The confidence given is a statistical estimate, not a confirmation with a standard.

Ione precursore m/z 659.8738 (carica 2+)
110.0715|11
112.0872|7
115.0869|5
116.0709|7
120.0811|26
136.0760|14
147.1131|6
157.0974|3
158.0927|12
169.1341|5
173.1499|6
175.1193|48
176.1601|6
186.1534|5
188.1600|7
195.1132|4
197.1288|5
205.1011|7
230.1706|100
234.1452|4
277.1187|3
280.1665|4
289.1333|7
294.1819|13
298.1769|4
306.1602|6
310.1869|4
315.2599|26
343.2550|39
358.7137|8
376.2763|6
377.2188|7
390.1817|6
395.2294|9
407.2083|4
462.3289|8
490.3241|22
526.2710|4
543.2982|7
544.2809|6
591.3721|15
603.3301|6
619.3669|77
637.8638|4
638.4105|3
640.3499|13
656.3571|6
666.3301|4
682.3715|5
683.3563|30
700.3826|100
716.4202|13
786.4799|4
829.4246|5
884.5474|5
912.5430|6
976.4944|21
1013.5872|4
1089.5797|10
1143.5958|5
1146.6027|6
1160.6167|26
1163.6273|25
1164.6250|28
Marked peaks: {"175.1193": "y(1)", "306.1602": "y(2)", "407.2083": "y(3)", "603.3301": "y(5)", "700.3826": "y(6)", "829.4246": "y(7)", "976.4944": "y(8)", "343.2550": "b(1)", "490.3241": "b(2)", "619.3669": "b(3)", "716.4202": "b(4)", "912.5430": "b(6)", "1013.5872": "b(7)", "158.0927": "y(1)-NH3", "289.1333": "y(2)-NH3", "390.1817": "y(3)-NH3", "682.3715": "y(6)-H2O", "683.3563": "y(6)-NH3", "315.2599": "a(1)", "462.3289": "a(2)", "591.3721": "a(3)", "884.5474": "a(6)", "169.1341": "internal PV-CO", "195.1132": "internal PP", "197.1288": "internal PV", "277.1187": "internal FE", "280.1665": "internal PVT-H2O", "294.1819": "internal PPV", "298.1769": "internal PVT", "395.2294": "internal PPVT", "526.2710": "internal PPVTM", "112.0872": "imm R-NH3", "120.0811": "imm F", "230.1706": "whole tag"}
Potential peptides:
- [TMT6plex]-LFEPPVTMR (0.99)
Modifications: a TMT 6/10/11-plex tag on the N-terminus | Precursor mass error: +1.0 ppm | Intensity explained: 72% | Bonds covered: 7 of 8 | Protein match: vesicle-fusing ATPase (Vps4, Q9Y162) | Precursor neutral mass: 1317.733 Da

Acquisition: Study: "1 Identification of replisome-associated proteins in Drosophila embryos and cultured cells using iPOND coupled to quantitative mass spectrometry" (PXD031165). The origin of the sample is Drosophila melanogaster. Experimental condition: extract: iPOND streptavidin pull-down of EdU-labelled nascent chromatin; multiplexed conditions: EdU pulse and thymidine chase replicates. The protein sample was treated with trypsin for digestion. MS2 fragmentation method: HCD.